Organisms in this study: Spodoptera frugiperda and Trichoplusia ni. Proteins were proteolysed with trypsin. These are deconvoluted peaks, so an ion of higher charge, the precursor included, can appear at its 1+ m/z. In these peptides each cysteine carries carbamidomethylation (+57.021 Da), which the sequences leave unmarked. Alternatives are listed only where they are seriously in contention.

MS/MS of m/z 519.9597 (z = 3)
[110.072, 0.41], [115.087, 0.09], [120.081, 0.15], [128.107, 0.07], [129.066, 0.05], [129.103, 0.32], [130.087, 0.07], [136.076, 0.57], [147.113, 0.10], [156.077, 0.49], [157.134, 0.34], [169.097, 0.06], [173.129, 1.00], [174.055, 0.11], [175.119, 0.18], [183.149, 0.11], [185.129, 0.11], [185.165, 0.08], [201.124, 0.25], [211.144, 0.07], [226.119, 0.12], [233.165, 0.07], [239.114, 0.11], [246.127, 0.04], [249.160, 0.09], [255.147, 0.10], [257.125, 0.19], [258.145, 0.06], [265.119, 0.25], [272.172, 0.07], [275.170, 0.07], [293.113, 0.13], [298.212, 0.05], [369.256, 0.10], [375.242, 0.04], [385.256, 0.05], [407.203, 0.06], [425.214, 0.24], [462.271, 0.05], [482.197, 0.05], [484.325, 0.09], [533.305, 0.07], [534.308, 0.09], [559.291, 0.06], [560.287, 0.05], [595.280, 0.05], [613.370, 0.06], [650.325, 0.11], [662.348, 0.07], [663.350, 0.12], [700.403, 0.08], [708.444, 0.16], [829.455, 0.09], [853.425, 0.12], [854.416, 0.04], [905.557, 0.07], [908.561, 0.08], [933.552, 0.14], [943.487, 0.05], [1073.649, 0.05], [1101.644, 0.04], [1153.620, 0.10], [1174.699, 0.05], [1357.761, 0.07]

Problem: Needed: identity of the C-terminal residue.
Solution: Arginine, i.e. R.

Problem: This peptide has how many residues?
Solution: Length: 13 residues.

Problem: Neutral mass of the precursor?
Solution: 1556.857 Da, found by subtracting 1.00728 from the m/z and multiplying the difference by 3.

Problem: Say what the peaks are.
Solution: imm Y = 136.076 | y1 = 175.119 | y10 = 1153.620 | y2-NH3 = 255.147 | y4 = 484.325 | a2 = 249.160 | y6 = 700.403 | y2 = 272.172 | y5 = 613.370 | y3 = 385.256 | y8 = 943.487

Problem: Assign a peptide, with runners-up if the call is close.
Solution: IYKPLNESEVLPR, secure, 99%

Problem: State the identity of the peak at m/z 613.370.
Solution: You are looking at y5 at m/z 613.370, which corresponds to the last 5 residues (EVLPR), charge 1+.